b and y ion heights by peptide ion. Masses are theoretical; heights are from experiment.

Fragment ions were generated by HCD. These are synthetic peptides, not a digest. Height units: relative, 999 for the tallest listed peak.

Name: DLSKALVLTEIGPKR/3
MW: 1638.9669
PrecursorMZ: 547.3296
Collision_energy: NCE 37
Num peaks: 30
175.119 320 y1
200.637 50 y3(2+)
229.118 180 b2
229.148 150 y4(2+)
285.690 210 y5(2+)
303.214 30 y2
316.150 30 b3
350.211 50 y6(2+)
400.267 240 y3
400.735 150 y7(2+)
444.245 40 b4
457.288 999 y4
471.287 40 b9(2+)
515.282 140 b5
563.353 40 y10(2+)
570.372 579 y5
598.872 70 y11(2+)
620.861 10 b12(2+)
628.366 260 b6
662.919 40 y12(2+)
699.415 400 y6
706.435 40 y13(2+)
727.435 300 b7
800.462 519 y7
840.519 70 b8
913.547 220 y8
941.567 20 b9
1012.615 70 y9
1125.699 20 y10
1196.736 30 y11

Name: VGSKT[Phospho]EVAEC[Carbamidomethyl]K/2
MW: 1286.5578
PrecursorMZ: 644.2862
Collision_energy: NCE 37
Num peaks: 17
147.113 230 y1
157.097 110 b2
244.129 20 b3
307.143 999 y2
372.224 110 b4
436.186 140 y3
507.223 420 y4
522.725 50 y8(2+)
594.752 100 y10(2+)
606.292 230 y5
682.281 50 b6
735.334 300 y6
781.349 50 b7
852.386 30 b8
916.348 20 y7
981.429 30 b9
1044.443 20 y8

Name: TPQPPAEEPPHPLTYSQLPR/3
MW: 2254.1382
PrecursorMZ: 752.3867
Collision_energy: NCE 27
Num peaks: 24
175.119 24 y1
199.108 61 b2
327.166 97 b3
424.219 37 b4
537.801 110 y9(2+)
591.283 73 b11(2+)
600.346 24 y5
606.330 24 y10(2+)
696.351 24 b13(2+)
703.383 341 y12(2+)
763.410 12 y6
767.904 61 y13(2+)
832.426 24 y14(2+)
850.394 73 b8
864.457 61 y7
867.944 61 y15(2+)
916.471 353 y16(2+)
964.997 999 y17(2+)
1029.026 49 y18(2+)
1044.500 24 b10
1074.594 183 y9
1181.559 37 b11
1278.611 12 b12
1405.759 37 y12

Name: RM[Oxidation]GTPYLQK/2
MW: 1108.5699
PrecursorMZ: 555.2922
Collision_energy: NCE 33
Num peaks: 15
147.113 390 y1
231.610 40 b4(2+)
275.171 250 y2
280.136 120 b5(2+)
361.668 60 b6(2+)
388.255 140 y3
418.210 70 b7(2+)
462.213 260 b4
559.266 20 b5
648.372 80 y5
722.329 999 b6
806.441 30 y7
835.413 719 b7
953.476 20 y8
963.472 270 b8

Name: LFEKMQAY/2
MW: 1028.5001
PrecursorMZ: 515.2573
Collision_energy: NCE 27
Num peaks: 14
182.081 941 y1
253.118 250 y2
261.160 346 b2
389.202 38 b6(2+)
390.202 135 b3
424.720 58 b7(2+)
458.715 58 y7(2+)
512.217 58 y4
640.312 211 y5
649.338 58 b5
769.355 999 y6
777.396 192 b6
848.433 365 b7
916.423 500 y7

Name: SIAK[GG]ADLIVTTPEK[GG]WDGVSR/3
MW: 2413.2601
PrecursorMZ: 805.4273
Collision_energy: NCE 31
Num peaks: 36
175.119 30 y1
201.123 290 b2
262.151 80 y2
272.160 50 b3
407.227 20 b7(2+)
418.241 280 y4
463.769 40 b8(2+)
481.246 40 y7(2+)
513.303 10 b9(2+)
514.298 120 b4
533.268 130 y5
585.336 50 b5
594.294 999 y9(2+)
614.351 30 b11(2+)
644.818 200 y10(2+)
695.341 70 y11(2+)
700.362 40 b6
719.347 280 y6
727.398 50 b13(2+)
744.876 60 y12(2+)
801.418 40 y13(2+)
813.446 140 b7
915.473 30 y15(2+)
926.531 230 b8
950.992 80 y16(2+)
961.485 130 y7
1025.599 60 b9
1072.061 40 y17(2+)
1090.528 90 y8
1107.579 80 y18(2+)
1126.647 20 b10
1187.580 899 y9
1227.694 30 b11
1288.628 140 y10
1389.676 240 y11
1488.744 110 y12

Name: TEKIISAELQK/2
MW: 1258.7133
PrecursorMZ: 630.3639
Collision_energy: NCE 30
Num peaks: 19
147.113 470 y1
231.098 140 b2
275.171 290 y2
359.193 190 b3
388.255 320 y3
436.740 30 b8(2+)
472.277 270 b4
493.282 30 b9(2+)
517.298 170 y4
585.361 320 b5
588.335 390 y5
672.393 70 b6
675.367 919 y6
743.430 130 b7
788.451 999 y7
872.472 579 b8
901.535 490 y8
985.556 280 b9
1113.615 260 b10

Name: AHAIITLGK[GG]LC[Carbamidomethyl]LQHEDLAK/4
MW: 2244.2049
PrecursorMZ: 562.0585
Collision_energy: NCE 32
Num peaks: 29
147.113 330 y1
209.103 669 b2
218.150 170 y2
280.140 549 b3
304.182 70 b6(2+)
331.234 210 y3
356.685 50 y6(2+)
393.224 639 b4
446.261 140 y4
477.256 60 y8(2+)
490.257 170 y11(3+)
506.309 470 b5
509.265 120 y12(3+)
546.959 90 y13(3+)
557.271 320 y9(2+)
575.304 170 y5
607.356 490 b6
613.814 579 y10(2+)
712.362 450 y6
720.440 90 b7
734.882 290 y11(2+)
763.393 999 y12(2+)
819.935 230 y13(2+)
840.421 120 y7
870.459 210 y14(2+)
927.001 60 y15(2+)
953.505 160 y8
1113.536 170 y9
1226.620 170 y10

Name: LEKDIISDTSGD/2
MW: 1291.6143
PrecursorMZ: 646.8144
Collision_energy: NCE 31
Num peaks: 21
134.045 480 y1
191.066 999 y2
243.134 430 b2
278.098 679 y3
371.229 90 b3
379.146 410 y4
400.232 240 b7(2+)
457.745 100 b8(2+)
486.256 519 b4
494.173 110 y5
508.269 200 b9(2+)
581.205 330 y6
599.340 969 b5
694.289 170 y7
712.424 819 b6
799.456 150 b7
914.483 280 b8
1015.531 210 b9
1050.495 170 y10
1102.563 110 b10
1179.538 90 y11

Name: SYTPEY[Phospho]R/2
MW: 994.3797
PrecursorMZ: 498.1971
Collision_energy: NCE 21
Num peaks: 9
175.119 20 y1
251.103 420 b2
322.626 200 y4(2+)
352.150 340 b3
373.149 420 y5(2+)
418.149 40 y2
547.191 30 y3
644.244 999 y4
745.292 519 y5

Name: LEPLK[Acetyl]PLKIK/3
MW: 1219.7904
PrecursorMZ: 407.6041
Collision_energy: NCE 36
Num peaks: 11
147.113 450 y1
243.134 370 b2
260.197 280 y2
384.771 90 y6(2+)
388.292 310 y3
441.313 30 y7(2+)
489.839 110 y8(2+)
501.376 80 y4
598.429 999 y5
768.534 290 y6
881.618 160 y7

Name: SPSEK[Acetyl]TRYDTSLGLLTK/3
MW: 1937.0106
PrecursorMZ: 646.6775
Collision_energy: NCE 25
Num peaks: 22
147.113 30 y1
185.092 170 b2
248.160 20 y2
272.124 20 b3
401.167 20 b4
414.714 60 b7(2+)
496.246 30 b8(2+)
531.350 30 y5
553.759 70 b9(2+)
604.283 20 b10(2+)
633.856 20 y11(2+)
644.434 20 y6
647.799 20 b11(2+)
684.380 160 y12(2+)
704.341 10 b12(2+)
731.466 30 y7
769.433 230 y13(2+)
832.514 50 y8
833.954 250 y14(2+)
877.470 999 y15(2+)
925.997 60 y16(2+)
1110.604 30 y10

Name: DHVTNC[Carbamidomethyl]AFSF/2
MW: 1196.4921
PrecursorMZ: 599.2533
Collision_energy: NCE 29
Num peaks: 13
166.086 609 y1
253.093 220 b2
253.118 999 y2
352.162 200 b3
364.145 180 b6(2+)
399.664 170 b7(2+)
400.187 60 y3
516.714 80 b9(2+)
567.252 80 b5
727.283 330 b6
798.320 859 b7
945.388 559 b8
1032.420 80 b9